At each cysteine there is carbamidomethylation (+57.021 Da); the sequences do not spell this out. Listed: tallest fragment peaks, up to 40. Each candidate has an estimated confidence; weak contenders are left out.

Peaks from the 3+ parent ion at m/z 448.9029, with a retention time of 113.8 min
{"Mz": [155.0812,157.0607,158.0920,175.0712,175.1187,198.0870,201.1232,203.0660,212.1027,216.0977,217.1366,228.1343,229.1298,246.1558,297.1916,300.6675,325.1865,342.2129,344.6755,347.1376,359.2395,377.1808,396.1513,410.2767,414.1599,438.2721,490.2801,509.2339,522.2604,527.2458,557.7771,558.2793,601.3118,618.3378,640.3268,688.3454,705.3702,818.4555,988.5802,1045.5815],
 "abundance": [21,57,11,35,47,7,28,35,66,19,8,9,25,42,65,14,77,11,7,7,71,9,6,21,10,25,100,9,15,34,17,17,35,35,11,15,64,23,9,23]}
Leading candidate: SDPGGLLSQMLAR
Probability correct: 0.99
Chemical formula: C56H97N17O19S
Explained intensity: 80%
Protein: Universal stress protein family protein (SPO3527, Q5LMN6)
Location: 200-212
Organism: Ruegeria pomeroyi
Neutral mass: 1343.687 Da
Stretches of unproven order: S1-D2
Annotation:
175.12 → y_1
246.16 → y_2
359.24 → y_3
490.28 → y_4
618.34 → y_5
705.37 → y_6
818.46 → y_7
1045.58 → y_10
203.07 → b_2
414.16 → b_5
527.25 → b_6
640.33 → b_7
158.09 → y_1-NH3
229.13 → y_2-NH3
342.21 → y_3-NH3
601.31 → y_5-NH3
688.35 → y_6-NH3
344.68 → y_6-NH3++
396.15 → b_5-H2O
509.23 → b_6-H2O
175.07 → a_2
155.08 → int(PG)
198.09 → int(SQ-H2O)
201.12 → int(LS)
212.10 → int(PGG)
216.10 → int(SQ)
228.13 → int(GGL)
325.19 → int(PGGL)
347.14 → int(SQM)
438.27 → int(PGGLL)

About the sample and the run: Species in the dataset: Alteromonas macleodii and Ruegeria pomeroyi DSS-3. Conditions of this sample: strain: DSS-3; material: cells; medium: acetate. Proteins were cut into peptides with trypsin. Analysis was carried out on Orbitrap Fusion.